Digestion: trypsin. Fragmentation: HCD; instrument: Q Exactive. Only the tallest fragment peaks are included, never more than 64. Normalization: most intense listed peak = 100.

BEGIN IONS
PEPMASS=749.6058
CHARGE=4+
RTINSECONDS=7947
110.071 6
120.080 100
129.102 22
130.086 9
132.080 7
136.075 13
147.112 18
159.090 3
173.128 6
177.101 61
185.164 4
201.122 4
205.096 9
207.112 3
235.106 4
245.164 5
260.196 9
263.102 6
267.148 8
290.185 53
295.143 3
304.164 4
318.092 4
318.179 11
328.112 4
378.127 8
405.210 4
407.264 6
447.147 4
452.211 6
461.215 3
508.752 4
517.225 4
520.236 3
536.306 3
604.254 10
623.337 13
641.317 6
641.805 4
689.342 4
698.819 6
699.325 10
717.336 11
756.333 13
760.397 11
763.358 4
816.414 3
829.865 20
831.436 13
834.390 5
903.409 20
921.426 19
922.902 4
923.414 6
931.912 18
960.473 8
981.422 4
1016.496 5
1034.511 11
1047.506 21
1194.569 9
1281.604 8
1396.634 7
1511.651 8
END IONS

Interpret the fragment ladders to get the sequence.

The precursor at m/z 749.6058, charge 4+, has a neutral mass of 2994.394 Da.

y series from the C-terminal end, starting value H2O + H+ (19.018):
y1 147.112: +128.094 = K
y2 260.196: +113.084 = L/I
y3 407.264: +147.068 = F
y4 536.306: +129.042 = E
y5 623.337: +87.031 = S
y6 760.397: +137.060 = H
y7 831.436: +71.039 = A
y8 960.473: +129.037 = E
y9 1047.506: +87.033 = S
y10 1194.569: +147.063 = F
y11 1281.604: +87.035 = S
y12 1396.634: +115.030 = D
y13 1511.651: +115.017 = D
How far from the last y ion to MH+? 1483.75 = an unread stretch

b ladder as read from the N-terminus, with a proton (1.007) as the base:
b1 205.096: +204.089 = F with the terminal +57.02
b2 318.179: +113.083 = L/I
b3 405.210: +87.031 = S
b4 520.236: +115.026 = D
b6 763.358: +243.122 = possibly D + K, or R + S
b7 834.390: +71.032 = A
b8 921.426: +87.036 = S
b9 1034.511: +113.085 = L/I

b 1034.511 plus y 1511.651 differs from the neutral mass plus two protons by 450.25 = an unread stretch

Result: (+57.02)-FLSD[243.122]ASL[450.25]DDSFSEAHSEFLK, incomplete where a mass is shown. Each L may be isoleucine.

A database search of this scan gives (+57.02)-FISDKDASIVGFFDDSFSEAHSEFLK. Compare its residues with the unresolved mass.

243.122: KD, 243.122 by calculation
450.25: VGFF, 450.227 by calculation
Total: 2994.392 Da calculated, 2994.394 Da from the precursor.

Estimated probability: 90%
Matched peaks:
| m/z | ion |
|---|---|
| 110.071 | imm(H) |
| 120.080 | imm(F) |
| 129.102 | y1-H2O |
| 130.086 | y1-NH3 |
| 147.112 | y1 |
| 173.128 | internal-IS-CO |
| 177.101 | a1 |
| 201.122 | internal-IS |
| 205.096 | b1 |
| 207.112 | internal-SF-CO |
| 235.106 | internal-SF |
| 260.196 | y2 |
| 263.102 | internal-FD |
| 267.148 | internal-FF-CO |
| 290.185 | a2 |
| 295.143 | internal-FF |
| 304.164 | internal-VGF |
| 318.092 | internal-DDS |
| 318.179 | b2 |
| 378.127 | internal-FDD |
| 405.210 | b3 |
| 407.264 | y3 |
| 452.211 | b8-H2O^2 |
| 461.215 | b8^2 |
| 508.752 | b9-H2O^2 |
| 520.236 | b4 |
| 536.306 | y4 |
| 623.337 | y5 |
| 698.819 | y12^2 |
| 699.325 | y12^2 isotope |
| 756.333 | y13^2 |
| 760.397 | y6 |
| 763.358 | b6 |
| 829.865 | y14^2 |
| 831.436 | y7 |
| 834.390 | b7 |
| 921.426 | b8 |
| 922.902 | y16-H2O^2 |
| 931.912 | y16^2 |
| 960.473 | y8 |
| 1016.496 | b9-H2O |
| 1034.511 | b9 |
| 1047.506 | y9 |
| 1194.569 | y10 |
| 1281.604 | y11 |
| 1396.634 | y12 |
| 1511.651 | y13 |